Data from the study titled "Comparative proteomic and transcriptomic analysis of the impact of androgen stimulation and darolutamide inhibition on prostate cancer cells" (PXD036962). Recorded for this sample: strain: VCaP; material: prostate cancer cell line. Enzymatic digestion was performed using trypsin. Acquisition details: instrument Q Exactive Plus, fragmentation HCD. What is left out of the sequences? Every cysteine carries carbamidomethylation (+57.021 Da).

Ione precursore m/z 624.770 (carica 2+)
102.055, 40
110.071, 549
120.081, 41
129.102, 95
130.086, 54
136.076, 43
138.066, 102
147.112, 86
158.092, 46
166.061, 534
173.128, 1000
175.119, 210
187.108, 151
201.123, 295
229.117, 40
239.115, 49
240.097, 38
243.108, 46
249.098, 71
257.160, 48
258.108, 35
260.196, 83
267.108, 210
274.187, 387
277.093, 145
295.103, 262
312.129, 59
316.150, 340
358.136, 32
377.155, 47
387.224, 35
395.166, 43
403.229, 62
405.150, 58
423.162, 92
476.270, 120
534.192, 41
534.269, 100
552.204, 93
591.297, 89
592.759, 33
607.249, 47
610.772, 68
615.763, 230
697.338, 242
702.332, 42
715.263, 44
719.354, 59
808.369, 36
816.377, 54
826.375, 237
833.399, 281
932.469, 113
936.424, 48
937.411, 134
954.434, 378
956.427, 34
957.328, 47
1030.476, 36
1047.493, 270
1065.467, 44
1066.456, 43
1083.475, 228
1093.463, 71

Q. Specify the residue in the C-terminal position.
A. Arginine, symbol R.

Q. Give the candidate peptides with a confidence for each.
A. (fo)-HEQEYMEVR 90%

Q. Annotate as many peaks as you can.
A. 110.071: H immonium | 166.061: b_1 | 274.187: y_2 | 954.434: y_7 | 201.123: internal EV-CO | 295.103: b_2 | 697.338: y_5 | 826.375: y_6 | 615.763: parent-H2O 2+ | 1083.475: y_8 | 175.119: y_1 | 267.108: a_2 | 277.093: b_2-H2O | 937.411: y_7-NH3 | 138.066: a_1 | 534.269: y_4 | 552.204: b_4 | 423.162: b_3 | 403.229: y_3 | 405.150: b_3-H2O | 936.424: y_7-H2O | 257.160: y_2-NH3 | 158.092: y_1-NH3 | 715.263: b_5 | 1065.467: y_8-H2O | 136.076: Y immonium | 1066.456: y_8-NH3 | 395.166: a_3 | 534.192: b_4-H2O | 229.117: internal EV | 102.055: E immonium | 240.097: internal EQ-H2O | 808.369: y_6-H2O | 258.108: internal EQ | 358.136: b_5 2+